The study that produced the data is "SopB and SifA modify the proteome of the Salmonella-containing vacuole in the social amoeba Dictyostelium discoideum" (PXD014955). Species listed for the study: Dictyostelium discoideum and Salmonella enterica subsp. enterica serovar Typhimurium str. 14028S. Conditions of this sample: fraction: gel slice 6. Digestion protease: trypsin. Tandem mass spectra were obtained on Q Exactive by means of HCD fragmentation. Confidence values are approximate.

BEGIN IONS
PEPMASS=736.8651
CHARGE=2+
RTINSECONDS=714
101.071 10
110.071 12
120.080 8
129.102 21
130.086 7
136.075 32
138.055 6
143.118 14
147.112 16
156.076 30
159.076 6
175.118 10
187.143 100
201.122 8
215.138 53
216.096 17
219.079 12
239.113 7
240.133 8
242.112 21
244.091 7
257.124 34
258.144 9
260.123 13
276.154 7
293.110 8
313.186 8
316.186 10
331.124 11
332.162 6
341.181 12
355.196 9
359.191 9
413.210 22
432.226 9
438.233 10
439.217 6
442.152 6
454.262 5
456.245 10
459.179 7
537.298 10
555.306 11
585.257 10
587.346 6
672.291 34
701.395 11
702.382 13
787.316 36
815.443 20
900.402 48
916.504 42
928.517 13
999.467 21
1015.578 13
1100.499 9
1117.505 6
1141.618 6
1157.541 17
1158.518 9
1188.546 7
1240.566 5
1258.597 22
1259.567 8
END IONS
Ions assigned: 156.076 y1 +H | 257.124 y2 +T | 413.210 y4 +GV | 585.257 y6 +GD | 672.291 y7 +S | 787.316 y8 +D | 900.402 y9 +I | 999.467 y10 +V | 1157.541 y12 +GT | 1258.597 y13 +T | 215.138 b2 +TL | 316.186 b3 +T | 239.113 y2-H2O | 1240.566 y13-H2O | 355.196 b4-H2O | 456.245 b5-H2O | 555.306 b6-H2O | 187.143 a2 | 159.076 internal TG | 201.122 internal TV | 240.133 internal GTV-H2O | 242.112 internal TGT-H2O | 258.144 internal GTV | 260.123 internal TGT | 359.191 internal TGTV | 110.071 Imm-H
Assignment: TLTGTVIDSGDGVTH
Certainty: 99%
Calculated monoisotopic mass: 1471.7155 Da; Taxon: Dictyostelium discoideum; Neutral mass: 1471.716 Da; Residues the ladder does not order: T1-L2, G4-T5, G10-D11, G12-V13